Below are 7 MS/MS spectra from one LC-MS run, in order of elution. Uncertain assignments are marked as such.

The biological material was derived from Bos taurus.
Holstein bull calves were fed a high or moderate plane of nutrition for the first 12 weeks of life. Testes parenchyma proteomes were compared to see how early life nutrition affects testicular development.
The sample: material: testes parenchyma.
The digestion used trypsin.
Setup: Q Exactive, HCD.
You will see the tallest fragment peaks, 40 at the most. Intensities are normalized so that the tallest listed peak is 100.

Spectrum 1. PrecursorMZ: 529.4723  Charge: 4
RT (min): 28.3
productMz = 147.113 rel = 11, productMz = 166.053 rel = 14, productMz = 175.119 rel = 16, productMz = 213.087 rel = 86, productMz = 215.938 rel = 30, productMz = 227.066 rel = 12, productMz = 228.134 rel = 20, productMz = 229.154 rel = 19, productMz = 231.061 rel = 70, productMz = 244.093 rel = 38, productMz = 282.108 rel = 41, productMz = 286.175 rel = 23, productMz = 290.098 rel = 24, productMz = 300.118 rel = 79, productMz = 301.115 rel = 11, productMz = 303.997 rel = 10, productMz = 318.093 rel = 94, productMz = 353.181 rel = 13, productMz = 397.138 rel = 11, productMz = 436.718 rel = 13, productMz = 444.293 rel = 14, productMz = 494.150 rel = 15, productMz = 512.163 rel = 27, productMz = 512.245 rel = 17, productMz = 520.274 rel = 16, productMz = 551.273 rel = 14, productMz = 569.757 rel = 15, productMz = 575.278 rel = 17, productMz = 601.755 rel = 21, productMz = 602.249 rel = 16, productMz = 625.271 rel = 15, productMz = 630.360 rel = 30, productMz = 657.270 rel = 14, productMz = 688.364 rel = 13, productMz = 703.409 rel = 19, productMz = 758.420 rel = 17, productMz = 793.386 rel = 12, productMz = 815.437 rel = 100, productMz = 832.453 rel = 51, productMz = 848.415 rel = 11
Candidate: YGDGGSTFQ(deam)STTGHC(cam)VHM(ox)R
Match confidence: very low
Other contenders: YGDGGSTFQSTTGHC(cam)VHM(ox)R(cit) [very low]
The doubt is over which residue is modified.
Fragment assignments for the leading candidate: y1 (175.119); y11-17^2+ (657.270)

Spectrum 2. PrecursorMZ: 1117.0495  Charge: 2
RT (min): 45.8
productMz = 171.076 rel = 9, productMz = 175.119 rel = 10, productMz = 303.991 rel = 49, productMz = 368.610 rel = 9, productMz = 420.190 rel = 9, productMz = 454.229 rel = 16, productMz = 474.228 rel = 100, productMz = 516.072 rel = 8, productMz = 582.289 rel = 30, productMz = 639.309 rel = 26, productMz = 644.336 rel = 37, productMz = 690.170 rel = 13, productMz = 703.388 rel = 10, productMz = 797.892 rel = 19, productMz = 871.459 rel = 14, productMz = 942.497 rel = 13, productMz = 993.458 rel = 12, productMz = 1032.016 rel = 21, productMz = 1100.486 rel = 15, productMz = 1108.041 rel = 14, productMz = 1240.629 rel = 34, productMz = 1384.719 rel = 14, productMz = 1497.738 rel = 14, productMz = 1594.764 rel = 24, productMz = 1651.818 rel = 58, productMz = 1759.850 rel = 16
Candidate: GP(ox)P(ox)GLQGPP(ox)GSP(ox)GQAGAVGIP(ox)GER
Match confidence: low
Fragment assignments: b2 (171.076); y1 (175.119); b5 (454.229); y4 (474.228); b6 (582.289); b7 (639.309); y6 (644.336); y17^2+ (797.892); y9 (871.459); y10 (942.497); b11 (993.458); y22^2+ (1032.016); parent-18^2+ (1108.041); y13 (1240.629); y16 (1497.738); y17 (1594.764); y18 (1651.818); b20 (1759.850)

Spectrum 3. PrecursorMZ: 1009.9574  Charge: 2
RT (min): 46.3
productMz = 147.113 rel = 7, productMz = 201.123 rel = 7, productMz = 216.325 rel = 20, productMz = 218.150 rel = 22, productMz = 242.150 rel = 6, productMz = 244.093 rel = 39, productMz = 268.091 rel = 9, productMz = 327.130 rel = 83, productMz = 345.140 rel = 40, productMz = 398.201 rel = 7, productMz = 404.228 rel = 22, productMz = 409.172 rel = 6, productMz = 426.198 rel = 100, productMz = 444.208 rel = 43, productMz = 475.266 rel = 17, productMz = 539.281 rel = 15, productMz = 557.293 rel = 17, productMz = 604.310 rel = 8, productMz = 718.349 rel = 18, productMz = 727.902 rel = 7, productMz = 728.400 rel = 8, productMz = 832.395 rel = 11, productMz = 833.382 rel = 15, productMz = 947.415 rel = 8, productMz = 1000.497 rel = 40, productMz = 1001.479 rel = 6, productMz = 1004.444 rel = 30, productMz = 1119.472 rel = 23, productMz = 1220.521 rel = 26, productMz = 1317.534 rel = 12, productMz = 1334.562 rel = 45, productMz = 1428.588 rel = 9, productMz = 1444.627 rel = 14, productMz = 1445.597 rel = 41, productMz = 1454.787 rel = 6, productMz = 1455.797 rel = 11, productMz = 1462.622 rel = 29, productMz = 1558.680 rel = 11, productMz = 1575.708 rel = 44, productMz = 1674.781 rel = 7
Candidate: DQTVIQNTDGNN(deam)NEAWAK
Match confidence: low
Other contenders: DQTVIQNTDGN(deam)NNEAWAK [low]
The doubt is over which residue is modified.
Fragment assignments for the leading candidate: y1 (147.113); y2-17 (201.123); y2 (218.150); int(IQ) (242.150); b2 (244.093); b3-18 (327.130); b3 (345.140); y3 (404.228); b4-18 (426.198); b4 (444.208); y4 (475.266); b5-18 (539.281); b5 (557.293); y5 (604.310); y6 (718.349); y7 (833.382); y8 (947.415); y9 (1004.444); y10 (1119.472); y11 (1220.521); y12-17 (1317.534); y12 (1334.562); y13-17 (1445.597); y13 (1462.622); y14-17 (1558.680); y14 (1575.708); y15 (1674.781)

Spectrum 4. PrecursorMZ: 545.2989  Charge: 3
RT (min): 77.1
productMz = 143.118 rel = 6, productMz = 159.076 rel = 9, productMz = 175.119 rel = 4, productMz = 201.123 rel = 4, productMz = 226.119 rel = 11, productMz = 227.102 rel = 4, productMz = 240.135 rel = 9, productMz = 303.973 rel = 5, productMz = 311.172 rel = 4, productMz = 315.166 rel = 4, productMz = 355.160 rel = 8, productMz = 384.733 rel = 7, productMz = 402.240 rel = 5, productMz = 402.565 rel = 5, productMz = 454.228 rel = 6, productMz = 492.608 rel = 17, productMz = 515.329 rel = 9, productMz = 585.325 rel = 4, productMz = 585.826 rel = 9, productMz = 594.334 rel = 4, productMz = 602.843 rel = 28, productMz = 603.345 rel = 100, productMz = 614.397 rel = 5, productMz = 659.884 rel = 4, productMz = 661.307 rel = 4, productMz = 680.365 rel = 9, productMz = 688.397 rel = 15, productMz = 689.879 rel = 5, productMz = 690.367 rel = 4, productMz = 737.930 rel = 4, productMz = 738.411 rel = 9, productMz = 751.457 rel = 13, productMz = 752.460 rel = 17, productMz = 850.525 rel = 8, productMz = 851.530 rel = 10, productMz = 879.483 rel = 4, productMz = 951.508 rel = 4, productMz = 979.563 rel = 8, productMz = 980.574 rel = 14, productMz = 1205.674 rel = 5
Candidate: SAPELK(cam)TGISDLFAK
Match confidence: very low
Fragment assignments: b2 (159.076); y2-17 (201.123); y13^3+ (492.608); y6 (680.365); y12^2+ (689.879); y13^2+ (738.411); y9 (951.508)

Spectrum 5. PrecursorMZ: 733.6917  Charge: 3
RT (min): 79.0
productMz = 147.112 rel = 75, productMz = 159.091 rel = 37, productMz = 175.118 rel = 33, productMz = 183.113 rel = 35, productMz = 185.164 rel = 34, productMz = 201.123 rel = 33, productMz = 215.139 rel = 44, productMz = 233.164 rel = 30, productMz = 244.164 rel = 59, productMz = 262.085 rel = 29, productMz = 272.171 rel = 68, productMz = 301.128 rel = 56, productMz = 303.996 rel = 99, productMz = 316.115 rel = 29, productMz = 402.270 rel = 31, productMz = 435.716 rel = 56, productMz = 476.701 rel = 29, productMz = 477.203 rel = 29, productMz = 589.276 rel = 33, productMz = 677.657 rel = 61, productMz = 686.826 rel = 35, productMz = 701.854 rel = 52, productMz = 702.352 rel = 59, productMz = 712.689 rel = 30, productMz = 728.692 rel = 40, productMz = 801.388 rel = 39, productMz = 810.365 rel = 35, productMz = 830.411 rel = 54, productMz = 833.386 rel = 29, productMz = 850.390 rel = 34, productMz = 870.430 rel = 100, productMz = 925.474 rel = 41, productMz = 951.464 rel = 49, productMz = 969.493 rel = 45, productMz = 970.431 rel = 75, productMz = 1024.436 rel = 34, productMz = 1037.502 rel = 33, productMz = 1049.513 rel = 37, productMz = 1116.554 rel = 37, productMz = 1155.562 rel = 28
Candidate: PAHEMGM(ox)VTIFVHDTDAALK
Match confidence: low
Other contenders: PAHEM(ox)GMVTIFVHDTDAALK [very low]; P(ox)AHEMGMVTIFVHDTDAALK [very low]
The doubt is over which residue is modified.
Fragment assignments for the leading candidate: y1 (147.112); y4 (402.270); y8^2+ (435.716); b9-18^2+ (476.701); b9-18^2+ isotope (477.203); y18^3+ (677.657); y8 (870.430); y9 (969.493); y10 (1116.554)

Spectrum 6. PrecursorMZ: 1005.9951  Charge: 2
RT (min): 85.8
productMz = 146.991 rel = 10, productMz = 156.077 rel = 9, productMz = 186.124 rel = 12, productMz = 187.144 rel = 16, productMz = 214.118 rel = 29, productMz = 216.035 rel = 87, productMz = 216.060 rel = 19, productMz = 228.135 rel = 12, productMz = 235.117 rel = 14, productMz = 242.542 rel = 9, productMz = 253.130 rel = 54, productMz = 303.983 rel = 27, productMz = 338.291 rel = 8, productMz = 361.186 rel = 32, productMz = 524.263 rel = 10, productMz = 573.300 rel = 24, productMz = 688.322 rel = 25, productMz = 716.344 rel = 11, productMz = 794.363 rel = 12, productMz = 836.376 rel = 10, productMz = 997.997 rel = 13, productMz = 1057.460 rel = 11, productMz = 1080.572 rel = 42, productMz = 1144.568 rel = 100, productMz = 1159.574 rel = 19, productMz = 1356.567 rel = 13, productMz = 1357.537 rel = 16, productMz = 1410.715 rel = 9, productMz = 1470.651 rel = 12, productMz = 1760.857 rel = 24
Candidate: NVFYETLPVM(ox)IN(deam)GNGPTK
Match confidence: moderate
Other contenders: NVFYETLP(ox)VMIN(deam)GNGPTK [very low]
The doubt is over which residue is modified.
Fragment assignments for the leading candidate: a2 (186.124); b2 (214.118); b3 (361.186); y10^2+ (524.263); y6 (573.300); y7 (688.322); y11-64 (1080.572); y11 (1144.568)

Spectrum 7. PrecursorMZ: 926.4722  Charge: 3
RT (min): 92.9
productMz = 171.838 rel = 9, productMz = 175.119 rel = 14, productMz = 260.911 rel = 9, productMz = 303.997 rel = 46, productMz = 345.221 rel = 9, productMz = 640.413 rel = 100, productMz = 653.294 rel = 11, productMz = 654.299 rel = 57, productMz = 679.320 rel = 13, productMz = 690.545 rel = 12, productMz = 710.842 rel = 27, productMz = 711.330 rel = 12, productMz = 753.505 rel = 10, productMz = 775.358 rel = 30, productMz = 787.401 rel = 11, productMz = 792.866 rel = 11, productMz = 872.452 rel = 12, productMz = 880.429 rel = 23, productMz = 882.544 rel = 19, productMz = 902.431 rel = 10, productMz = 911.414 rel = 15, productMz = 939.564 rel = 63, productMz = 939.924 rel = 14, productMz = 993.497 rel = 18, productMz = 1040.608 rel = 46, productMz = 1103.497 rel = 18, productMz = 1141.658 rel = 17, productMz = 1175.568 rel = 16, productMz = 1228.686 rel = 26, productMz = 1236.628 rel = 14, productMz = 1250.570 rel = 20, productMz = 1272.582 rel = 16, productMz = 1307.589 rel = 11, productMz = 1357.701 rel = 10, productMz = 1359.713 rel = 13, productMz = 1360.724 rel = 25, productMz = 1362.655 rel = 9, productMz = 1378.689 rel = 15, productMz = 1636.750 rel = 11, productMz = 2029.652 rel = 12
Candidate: K(cm)TFSHELSDFGLESTTGEIPVVAVR
Match confidence: moderate
Fragment assignments: y1 (175.119); y3 (345.221); y6 (640.413); b11^2+ (654.299); b12^2+ (710.842); y7 (753.505); b13^2+ (775.358); y8 (882.544); b16-17^2+ (911.414); y9 (939.564); b17-17^2+ (939.924); y10 (1040.608); b9 (1103.497); y11 (1141.658); y12 (1228.686); y23-18^2+ (1236.628); b10 (1250.570); b11 (1307.589); b14 (1636.750)